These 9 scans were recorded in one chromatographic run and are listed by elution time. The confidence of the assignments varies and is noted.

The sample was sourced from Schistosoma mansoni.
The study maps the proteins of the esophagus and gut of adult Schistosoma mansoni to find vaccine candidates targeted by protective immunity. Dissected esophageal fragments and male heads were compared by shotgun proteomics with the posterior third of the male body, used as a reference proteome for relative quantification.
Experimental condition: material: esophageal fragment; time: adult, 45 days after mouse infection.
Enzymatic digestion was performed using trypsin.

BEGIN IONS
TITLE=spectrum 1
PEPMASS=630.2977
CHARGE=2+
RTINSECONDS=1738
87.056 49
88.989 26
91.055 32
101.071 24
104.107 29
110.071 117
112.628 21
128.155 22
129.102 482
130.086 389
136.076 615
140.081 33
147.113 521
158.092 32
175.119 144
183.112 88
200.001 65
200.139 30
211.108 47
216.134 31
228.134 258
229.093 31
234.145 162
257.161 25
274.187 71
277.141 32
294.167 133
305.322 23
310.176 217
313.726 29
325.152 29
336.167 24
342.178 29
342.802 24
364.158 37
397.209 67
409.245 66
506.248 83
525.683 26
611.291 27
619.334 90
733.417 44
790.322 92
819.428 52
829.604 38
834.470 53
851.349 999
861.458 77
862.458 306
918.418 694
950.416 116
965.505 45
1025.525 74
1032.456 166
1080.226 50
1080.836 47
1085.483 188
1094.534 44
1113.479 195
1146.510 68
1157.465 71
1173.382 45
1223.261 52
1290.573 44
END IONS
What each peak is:
147.113,y1
310.176,y2
409.245,y3
918.418,y8
1032.456,y9
1146.510,y10
228.134,b2
342.178,b3
851.349,b8
950.416,b9
1113.479,b10
129.102,y1-H2O
130.086,y1-NH3
211.108,b2-NH3
325.152,b3-NH3
200.139,a2
1085.483,a10
229.093,internal-NN
87.056,Imm-N
136.076,Imm-Y
Leading candidate: LNNPSTSDVYK with a sodium ion in place of a proton (+21.982 Da); the site is not settled (confidence 0.90)

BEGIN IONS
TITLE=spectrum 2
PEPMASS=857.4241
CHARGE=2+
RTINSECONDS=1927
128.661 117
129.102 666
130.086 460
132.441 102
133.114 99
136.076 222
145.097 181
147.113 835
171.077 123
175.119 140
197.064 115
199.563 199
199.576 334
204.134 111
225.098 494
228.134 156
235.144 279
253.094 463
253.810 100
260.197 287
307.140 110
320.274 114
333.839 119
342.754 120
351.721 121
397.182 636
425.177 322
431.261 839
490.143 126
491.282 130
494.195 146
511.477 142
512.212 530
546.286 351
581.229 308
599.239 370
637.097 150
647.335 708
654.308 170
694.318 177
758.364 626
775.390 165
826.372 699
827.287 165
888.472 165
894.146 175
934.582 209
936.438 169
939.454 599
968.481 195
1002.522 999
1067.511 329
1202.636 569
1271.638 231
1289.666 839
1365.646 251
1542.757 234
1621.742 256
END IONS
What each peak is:
147.113,y1
260.197,y2
431.261,y4
546.286,y5
647.335,y6
775.390,y7
888.472,y8
1002.522,y9
1202.636,y11
1289.666,y12
425.177,b4
512.212,b5
599.239,b6
826.372,b8
939.454,b9
1067.511,b10
129.102,y1-H2O
130.086,y1-NH3
758.364,y7-NH3
494.195,b5-H2O
581.229,b6-H2O
694.318,b7-H2O
145.097,a2
397.182,a4
225.098,internal-HS
228.134,internal-IN
253.094,internal-DH
Leading candidate: ATDHSSINIQTN(+0.98)GNLK (confidence 0.99)

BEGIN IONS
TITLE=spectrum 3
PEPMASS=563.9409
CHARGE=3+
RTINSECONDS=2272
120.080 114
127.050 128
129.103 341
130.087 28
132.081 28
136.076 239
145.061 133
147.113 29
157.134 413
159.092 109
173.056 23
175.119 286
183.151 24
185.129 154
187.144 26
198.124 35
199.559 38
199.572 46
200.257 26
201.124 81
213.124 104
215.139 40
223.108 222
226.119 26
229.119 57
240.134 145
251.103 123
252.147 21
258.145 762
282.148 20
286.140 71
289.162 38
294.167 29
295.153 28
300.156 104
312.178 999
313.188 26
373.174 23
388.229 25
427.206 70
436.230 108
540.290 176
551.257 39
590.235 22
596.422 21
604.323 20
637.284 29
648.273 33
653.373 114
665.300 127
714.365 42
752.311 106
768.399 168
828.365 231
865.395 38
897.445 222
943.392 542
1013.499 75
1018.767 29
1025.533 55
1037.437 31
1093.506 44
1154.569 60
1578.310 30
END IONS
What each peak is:
175.119,y1
312.178,y2
427.206,y3
540.290,y4
653.373,y5
768.399,y6
897.445,y7
1025.533,y8
1154.569,y9
173.056,b1
286.140,b2
373.174,b3
1037.437,b8
294.167,y2-H2O
295.153,y2-NH3
145.061,a1
258.145,a2
201.124,internal-LS
223.108,internal-SY-CO
229.119,internal-DI
251.103,internal-SY
136.076,Imm-Y
Leading candidate: (+57.02)-DLSYEKEDIIDHR (confidence 0.85); else anything else (confidence 0.15)

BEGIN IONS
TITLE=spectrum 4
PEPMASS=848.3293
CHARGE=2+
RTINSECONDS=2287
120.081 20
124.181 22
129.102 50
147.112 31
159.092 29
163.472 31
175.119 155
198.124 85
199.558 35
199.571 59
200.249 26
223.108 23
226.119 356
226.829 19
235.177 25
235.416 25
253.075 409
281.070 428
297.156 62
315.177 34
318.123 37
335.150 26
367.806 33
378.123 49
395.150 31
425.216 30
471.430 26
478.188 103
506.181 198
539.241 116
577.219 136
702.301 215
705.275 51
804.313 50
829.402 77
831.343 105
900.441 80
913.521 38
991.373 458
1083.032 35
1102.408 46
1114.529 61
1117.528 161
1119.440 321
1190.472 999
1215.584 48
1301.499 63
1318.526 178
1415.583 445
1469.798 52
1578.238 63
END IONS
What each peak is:
175.119,y1
335.150,y2
539.241,y4
702.301,y5
831.343,y6
991.373,y7
1119.440,y8
1190.472,y9
1318.526,y10
1415.583,y11
281.070,b2
378.123,b3
506.181,b4
577.219,b5
705.275,b6
318.123,y2-NH3
1102.408,y8-NH3
1301.499,y10-NH3
253.075,a2
478.188,a4
198.124,internal-PQ-CO
226.119,internal-PQ
297.156,internal-PQA
425.216,internal-PQAQ
120.081,Imm-F
Leading candidate: C(+39.99)HPQAQC(+57.02)EYGFC(+57.02)R (confidence 0.75); else anything else (confidence 0.25)

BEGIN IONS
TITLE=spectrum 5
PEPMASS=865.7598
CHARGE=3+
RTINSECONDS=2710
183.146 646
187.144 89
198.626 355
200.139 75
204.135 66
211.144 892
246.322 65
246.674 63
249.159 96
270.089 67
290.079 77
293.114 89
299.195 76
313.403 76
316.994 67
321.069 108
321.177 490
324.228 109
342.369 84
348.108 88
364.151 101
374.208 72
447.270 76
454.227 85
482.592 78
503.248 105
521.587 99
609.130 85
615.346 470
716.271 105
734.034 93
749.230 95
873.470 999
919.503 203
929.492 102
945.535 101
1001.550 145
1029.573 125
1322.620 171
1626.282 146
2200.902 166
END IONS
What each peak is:
321.177,y3
873.470,y8
211.144,b2
324.228,b3
293.114,internal-YE
321.069,internal-C(+57.02)C(+57.02)
364.151,internal-YEA
374.208,internal-PIY
454.227,internal-PLNE
503.248,internal-PIYE
Leading candidate: IPIYEASSQNGIC(+57.02)C(+57.02)KPLNEVSSK as its M+1 isotope (confidence 0.55); else anything else (confidence 0.45)

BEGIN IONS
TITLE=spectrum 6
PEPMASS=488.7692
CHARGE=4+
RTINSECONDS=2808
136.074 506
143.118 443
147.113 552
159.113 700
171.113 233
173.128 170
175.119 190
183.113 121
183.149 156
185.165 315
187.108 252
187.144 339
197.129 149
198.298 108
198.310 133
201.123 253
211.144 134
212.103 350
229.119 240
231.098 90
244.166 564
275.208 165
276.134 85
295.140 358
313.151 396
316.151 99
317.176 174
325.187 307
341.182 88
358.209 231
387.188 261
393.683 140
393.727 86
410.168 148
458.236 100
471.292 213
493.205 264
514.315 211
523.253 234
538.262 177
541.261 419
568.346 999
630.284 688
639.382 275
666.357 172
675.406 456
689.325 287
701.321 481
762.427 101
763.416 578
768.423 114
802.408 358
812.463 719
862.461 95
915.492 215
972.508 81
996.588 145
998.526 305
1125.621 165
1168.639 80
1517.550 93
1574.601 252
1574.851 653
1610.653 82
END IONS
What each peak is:
147.113,y1
275.208,y2
675.406,y6
812.463,y7
996.588,y9
1125.621,y10
229.119,b2
541.261,b5
523.253,b5-H2O
201.123,a2
Leading candidate: IDPNTVSVEAIHGLTEKK as its M+1 isotope (confidence 0.90)

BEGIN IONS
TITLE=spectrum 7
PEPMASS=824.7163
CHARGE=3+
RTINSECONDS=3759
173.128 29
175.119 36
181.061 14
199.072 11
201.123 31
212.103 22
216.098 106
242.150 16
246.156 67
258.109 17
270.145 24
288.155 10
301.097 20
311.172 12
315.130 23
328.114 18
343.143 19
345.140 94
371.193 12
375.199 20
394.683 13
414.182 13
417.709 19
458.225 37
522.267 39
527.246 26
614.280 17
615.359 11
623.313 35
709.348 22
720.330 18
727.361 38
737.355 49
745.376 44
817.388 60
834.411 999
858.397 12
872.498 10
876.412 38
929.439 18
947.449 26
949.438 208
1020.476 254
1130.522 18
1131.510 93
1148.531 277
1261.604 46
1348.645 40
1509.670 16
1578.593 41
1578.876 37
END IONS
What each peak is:
175.119,y1
246.156,y2
375.199,y3
522.267,y4
623.313,y5
737.355,y6
834.411,y7
417.709,y7(2+)
949.438,y8
1020.476,y9
1148.531,y10
1348.645,y12
216.098,b2
345.140,b3
458.225,b4
745.376,b7
720.330,y6-NH3
817.388,y7-NH3
1130.522,y10-H2O
1131.510,y10-NH3
199.072,b2-NH3
328.114,b3-NH3
527.246,b5-H2O
614.280,b6-H2O
727.361,b7-H2O
173.128,internal-LS-CO
201.123,internal-LS
212.103,internal-PN
242.150,internal-IQ
258.109,internal-QE
270.145,internal-LSS-H2O
288.155,internal-LSS
315.130,internal-QAD
371.193,internal-QEL
Leading candidate: SQELSSLM(+15.99)AC(+57.02)SIQADPNTFEAR as its M+1 isotope (confidence 0.99)

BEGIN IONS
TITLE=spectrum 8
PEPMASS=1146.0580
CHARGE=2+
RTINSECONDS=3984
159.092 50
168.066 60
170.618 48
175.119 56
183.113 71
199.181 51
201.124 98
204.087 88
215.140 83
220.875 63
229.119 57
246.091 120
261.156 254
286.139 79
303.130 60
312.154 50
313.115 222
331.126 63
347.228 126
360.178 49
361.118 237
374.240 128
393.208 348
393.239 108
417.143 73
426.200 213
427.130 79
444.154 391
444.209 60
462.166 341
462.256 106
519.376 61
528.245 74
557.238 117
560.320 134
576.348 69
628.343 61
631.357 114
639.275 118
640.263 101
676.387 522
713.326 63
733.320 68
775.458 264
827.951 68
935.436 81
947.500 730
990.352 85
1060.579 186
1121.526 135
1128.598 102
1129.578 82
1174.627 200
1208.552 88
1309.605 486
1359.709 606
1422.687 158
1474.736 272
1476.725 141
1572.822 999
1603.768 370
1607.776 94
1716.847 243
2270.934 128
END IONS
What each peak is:
347.228,y3
462.256,y4
676.387,y6
775.458,y7
947.500,y9
1060.579,y10
1174.627,y11
1359.709,y13
1474.736,y14
1603.768,y15
1716.847,y16
246.091,b2
361.118,b3
462.166,b4
444.154,b4-H2O
557.238,b5-H2O
183.113,internal-VT-H2O
201.124,internal-VT
215.140,internal-TI
229.119,internal-LD
286.139,internal-IGD
313.115,internal-NDT-H2O
331.126,internal-NDT
444.209,internal-NDTI
Leading candidate: MNDTILEN(+0.98)GQNIGDVTLDSIK (confidence 0.99)

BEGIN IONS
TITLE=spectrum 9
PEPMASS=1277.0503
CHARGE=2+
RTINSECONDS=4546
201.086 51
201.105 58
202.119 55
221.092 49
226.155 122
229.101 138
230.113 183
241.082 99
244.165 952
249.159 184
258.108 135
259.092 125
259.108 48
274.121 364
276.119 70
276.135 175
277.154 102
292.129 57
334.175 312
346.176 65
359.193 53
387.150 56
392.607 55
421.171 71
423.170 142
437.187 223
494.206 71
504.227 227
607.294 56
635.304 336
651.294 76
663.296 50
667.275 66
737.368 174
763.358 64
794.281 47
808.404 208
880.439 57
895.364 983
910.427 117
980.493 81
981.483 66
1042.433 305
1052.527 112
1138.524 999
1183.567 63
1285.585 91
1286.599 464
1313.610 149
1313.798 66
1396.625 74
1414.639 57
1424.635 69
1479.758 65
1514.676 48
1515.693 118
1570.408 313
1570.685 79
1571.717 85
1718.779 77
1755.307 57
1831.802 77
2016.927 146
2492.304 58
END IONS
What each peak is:
244.165,y2
359.193,y3
635.304,y5
763.358,y6
910.427,y7
1138.524,y9
1285.585,y10
1414.639,y11
1515.693,y12
277.154,b2
334.175,b3
663.296,b6
226.155,y2-H2O
1396.625,y11-H2O
249.159,a2
258.108,internal-GAE
292.129,internal-YGA
387.150,internal-GAEE
421.171,internal-YGAE
504.227,internal-PMFQ
651.294,internal-PMFQF
Leading candidate: IYGAEEEDMTQ(+0.98)FPMFQFEDPK (confidence 0.50); else IYGAEEEDMTQFPMFQFEDPK as its M+1 isotope (confidence 0.40)